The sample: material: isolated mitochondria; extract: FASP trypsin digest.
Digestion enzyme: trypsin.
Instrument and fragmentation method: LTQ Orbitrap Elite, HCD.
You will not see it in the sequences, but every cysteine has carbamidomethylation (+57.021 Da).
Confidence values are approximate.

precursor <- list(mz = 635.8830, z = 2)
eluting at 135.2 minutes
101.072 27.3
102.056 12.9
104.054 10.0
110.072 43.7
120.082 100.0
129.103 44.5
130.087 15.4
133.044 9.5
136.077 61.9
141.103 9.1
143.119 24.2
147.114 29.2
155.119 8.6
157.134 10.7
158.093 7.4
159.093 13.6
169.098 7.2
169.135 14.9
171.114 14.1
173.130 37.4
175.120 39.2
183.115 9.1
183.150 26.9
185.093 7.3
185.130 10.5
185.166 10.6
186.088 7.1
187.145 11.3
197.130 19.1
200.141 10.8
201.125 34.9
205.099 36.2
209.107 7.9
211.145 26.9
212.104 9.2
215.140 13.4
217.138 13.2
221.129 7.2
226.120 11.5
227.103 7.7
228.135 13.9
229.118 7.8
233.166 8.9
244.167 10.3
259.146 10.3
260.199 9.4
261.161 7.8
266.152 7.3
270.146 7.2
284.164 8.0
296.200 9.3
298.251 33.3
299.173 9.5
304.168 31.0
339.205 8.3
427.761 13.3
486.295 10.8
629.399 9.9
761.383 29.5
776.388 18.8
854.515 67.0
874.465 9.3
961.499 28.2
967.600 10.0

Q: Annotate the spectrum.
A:
  175.120 y1 +R
  629.399 y5
  854.515 y7 +PQ
  427.761 y7^2
  967.600 y8 +L
  205.099 b2 +FG
  304.168 b3 +V
  158.093 y1-NH3
  339.205 internal LPQ
  101.072 immonium Q
  120.082 immonium F

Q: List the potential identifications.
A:
1. FGVLPQLILDR | 99%